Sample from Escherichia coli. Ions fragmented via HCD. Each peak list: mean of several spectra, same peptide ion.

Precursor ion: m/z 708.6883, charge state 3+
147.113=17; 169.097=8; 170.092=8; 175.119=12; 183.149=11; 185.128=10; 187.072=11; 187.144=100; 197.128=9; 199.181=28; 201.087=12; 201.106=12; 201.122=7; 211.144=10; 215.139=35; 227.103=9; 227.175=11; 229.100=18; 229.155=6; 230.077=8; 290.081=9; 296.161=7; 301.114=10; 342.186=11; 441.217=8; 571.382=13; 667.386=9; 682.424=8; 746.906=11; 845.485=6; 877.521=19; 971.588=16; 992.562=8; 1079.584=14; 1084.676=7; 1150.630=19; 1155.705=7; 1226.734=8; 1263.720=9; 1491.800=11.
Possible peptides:
1) TLADCEPMLASFYHATLLK: confident, 99%
Mods: none
Chemical formula: C96H150N22O28S2
Calculated monoisotopic mass: 2123.0431 Da
Source protein: Serine acetyltransferase (cysE, P0A9D4)
Location: 19-37
Order not fixed by the main ion series: T1-L2, A3-E6, P7-M8, H14-T16
Ions assigned: 147.113 y1, 187.144 y3^2+, 682.424 y6, 845.485 y7, 992.562 y8, 1079.584 y9, 1150.630 y10, 1263.720 y11, 1491.800 y13, 215.139 b2, 229.155 y4-NH3^2+, 197.128 b2-H2O, 185.128 internal-LA, 187.072 internal-AD, 199.181 internal-LL-CO, 201.106 internal-PM-CO, 227.103 internal-EP, 227.175 internal-LL, 229.100 internal-PM, 290.081 internal-ADC, 342.186 internal-PML